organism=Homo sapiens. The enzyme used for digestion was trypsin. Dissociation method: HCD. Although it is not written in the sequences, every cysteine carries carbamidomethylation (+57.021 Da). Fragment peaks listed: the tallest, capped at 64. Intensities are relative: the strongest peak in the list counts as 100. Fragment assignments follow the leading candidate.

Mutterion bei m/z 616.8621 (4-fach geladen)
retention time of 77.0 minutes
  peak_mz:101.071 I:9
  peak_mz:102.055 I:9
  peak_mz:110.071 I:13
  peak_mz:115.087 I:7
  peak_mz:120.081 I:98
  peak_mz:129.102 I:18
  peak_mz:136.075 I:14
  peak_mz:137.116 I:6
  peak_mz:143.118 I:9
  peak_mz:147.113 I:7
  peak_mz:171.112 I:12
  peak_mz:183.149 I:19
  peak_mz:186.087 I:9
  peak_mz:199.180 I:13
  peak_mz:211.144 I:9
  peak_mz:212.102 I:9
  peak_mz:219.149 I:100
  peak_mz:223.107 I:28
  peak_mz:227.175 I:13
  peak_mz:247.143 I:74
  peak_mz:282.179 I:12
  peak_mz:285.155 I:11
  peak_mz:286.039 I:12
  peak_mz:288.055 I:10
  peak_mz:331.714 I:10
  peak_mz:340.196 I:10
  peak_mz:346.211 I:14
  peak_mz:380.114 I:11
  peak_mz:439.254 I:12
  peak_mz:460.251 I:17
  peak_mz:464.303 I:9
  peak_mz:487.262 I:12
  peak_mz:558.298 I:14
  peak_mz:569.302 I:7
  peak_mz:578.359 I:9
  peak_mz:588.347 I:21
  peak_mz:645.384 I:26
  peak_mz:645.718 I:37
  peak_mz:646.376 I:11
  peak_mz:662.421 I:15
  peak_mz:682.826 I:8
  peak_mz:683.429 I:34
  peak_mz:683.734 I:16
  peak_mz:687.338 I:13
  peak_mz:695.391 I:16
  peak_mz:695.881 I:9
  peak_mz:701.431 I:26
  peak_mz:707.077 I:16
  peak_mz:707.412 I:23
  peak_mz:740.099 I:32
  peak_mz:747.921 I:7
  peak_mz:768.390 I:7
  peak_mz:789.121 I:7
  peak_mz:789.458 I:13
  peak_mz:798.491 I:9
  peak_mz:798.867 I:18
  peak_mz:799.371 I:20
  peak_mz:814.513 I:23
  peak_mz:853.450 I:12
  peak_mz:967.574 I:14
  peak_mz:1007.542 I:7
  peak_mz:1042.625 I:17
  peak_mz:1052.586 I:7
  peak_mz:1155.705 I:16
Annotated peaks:
147.113  y1
460.251  y4
588.347  y5
701.431  y6
814.513  y7
464.303  y8(2+)
1042.625  y9
1155.705  y10
578.359  y10(2+)
683.429  y12(2+)
967.574  y17(2+)
645.384  y17(3+)
740.099  y20(3+)
789.121  y21(3+)
247.143  b2
346.211  b3
707.077  b19(3+)
129.102  y1-H2O
789.458  y14-NH3(2+)
853.450  b8-NH3
219.149  a2
143.118  VA-CO internal
171.112  VA internal
183.149  PI-CO internal
186.087  AN internal
199.180  IL-CO internal
211.144  PI internal
212.102  NP internal
227.175  IL internal
285.155  VAN internal
340.196  PNK internal
439.254  PILD internal
569.302  PNKTQ internal
101.071  immonium Q
120.081  immonium F
645.718  y17(3+) iso1
707.412  b19(3+) iso1
Interpretation: VFVANPNKTQPILDILLKNQAK 0.99
Calculated mass: 2463.4213 Da
Protein match: Calcium-binding protein 39 (CAB39, Q9Y376)
Taxon: Homo sapiens
Observed mass: 2463.419 Da
Stretches of unproven order: A4-N5, P6-Q10, P11-I12, Q20-A21